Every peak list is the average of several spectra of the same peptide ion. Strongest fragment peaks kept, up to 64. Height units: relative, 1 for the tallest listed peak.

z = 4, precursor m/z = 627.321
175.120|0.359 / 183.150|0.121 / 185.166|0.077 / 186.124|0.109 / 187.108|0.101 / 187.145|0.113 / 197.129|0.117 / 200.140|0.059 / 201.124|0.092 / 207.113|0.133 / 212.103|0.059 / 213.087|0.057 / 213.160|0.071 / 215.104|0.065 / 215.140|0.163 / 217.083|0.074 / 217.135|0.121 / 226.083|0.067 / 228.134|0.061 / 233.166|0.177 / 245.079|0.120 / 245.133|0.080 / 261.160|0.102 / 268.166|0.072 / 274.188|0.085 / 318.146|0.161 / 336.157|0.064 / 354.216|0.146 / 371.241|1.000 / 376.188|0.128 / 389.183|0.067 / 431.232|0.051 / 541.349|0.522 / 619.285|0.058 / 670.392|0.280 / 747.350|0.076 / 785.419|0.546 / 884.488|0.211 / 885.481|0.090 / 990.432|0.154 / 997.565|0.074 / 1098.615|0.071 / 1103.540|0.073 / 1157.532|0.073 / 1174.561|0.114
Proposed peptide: LFDWGGAENLAYATLVDEGIPVR
Certainty: very high
Mods: none
Elemental formula: C115H172N28O35
Theoretical neutral mass: 2505.2540 Da
Share of listed intensity explained: 86%
Bonds covered: 15 of 22
From protein: 2-oxoglutarate dehydrogenase E1 component (sucA, P0AFG3)
Peak identities: y3 371.241 | y7 785.419 | y5 541.349 | y1 175.120 | y6 670.392 | y8 884.488 | a2 233.166 | internal TL 215.140 | internal YAT-H2O 318.146 | b9 990.432 | y3-NH3 354.216 | b3 376.188 | internal DE 245.079 | internal PV 197.129 | b11 1174.561 | internal TL-CO 187.145 | y3++ 186.124 | b2 261.160 | internal VD-CO 187.108 | y8 M+1 885.481 | y2 274.188 | internal LV-CO 185.166 | b7 747.350 | internal DE-CO 217.083 | y9 997.565 | b11-NH3 1157.532 | internal GIP 268.166 | internal LV 213.160 | y10 1098.615 | internal VD 215.104 | internal YAT 336.157 | internal NL 228.134 | internal NL-CO 200.140 | b5 619.285

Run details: The sample originates from Escherichia coli. The fragmentation method was HCD.